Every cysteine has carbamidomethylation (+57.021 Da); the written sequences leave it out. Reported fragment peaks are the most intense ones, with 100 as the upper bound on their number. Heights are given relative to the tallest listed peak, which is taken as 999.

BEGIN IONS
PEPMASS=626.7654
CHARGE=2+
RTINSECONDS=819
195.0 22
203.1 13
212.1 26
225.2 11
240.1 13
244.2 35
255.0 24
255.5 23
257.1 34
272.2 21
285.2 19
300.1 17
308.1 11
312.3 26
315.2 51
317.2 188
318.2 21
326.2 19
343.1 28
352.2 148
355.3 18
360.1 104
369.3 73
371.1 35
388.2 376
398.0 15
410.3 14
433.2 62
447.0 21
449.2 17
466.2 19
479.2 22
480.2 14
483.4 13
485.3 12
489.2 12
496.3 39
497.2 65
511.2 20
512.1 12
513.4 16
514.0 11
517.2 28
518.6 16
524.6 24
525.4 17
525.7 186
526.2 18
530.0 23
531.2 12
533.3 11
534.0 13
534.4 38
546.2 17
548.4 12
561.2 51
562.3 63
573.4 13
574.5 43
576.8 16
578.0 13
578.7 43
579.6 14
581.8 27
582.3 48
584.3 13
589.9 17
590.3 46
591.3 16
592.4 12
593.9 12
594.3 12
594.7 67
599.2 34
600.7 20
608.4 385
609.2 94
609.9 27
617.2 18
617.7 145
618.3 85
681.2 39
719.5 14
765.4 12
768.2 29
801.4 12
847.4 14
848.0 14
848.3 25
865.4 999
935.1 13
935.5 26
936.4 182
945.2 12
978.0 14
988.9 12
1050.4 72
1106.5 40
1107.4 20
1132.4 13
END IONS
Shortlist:
1. MANAPSM[Oxidation]SEGNK	0.99
Chemical formula: C48H81N15O20S2
Intensity explained: 51%
Bond coverage: 7 of 11
Organism: Prymnesium parvum
Observed mass: 1251.516 Da
Labelled peaks: y2-NH3 = 244.2, b3 = 317.2, y3 = 318.2, a4 = 360.1, b4-NH3 = 371.1, b4 = 388.2, y8²⁺ = 433.2, y10²⁺ = 525.7, y5 = 534.4, precursor-H2O²⁺ = 617.7, y6 = 681.2, y8-NH3 = 848.3, y8 = 865.4, y9 = 936.4, y10 = 1050.4, b11 = 1106.5, b11 13C = 1107.4

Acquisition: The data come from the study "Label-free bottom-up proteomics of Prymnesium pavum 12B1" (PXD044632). The sample under study is from Prymnesium parvum. Sample details: strain: 12B1; material: lyophilized cell pellet; extract: tryptic peptides (urea/SDS lysate). Protease: trypsin. The peptide ions were fragmented by CID; the mass spectrometer was Orbitrap Fusion. MS2 resolution: low (0.5 m/z tolerance).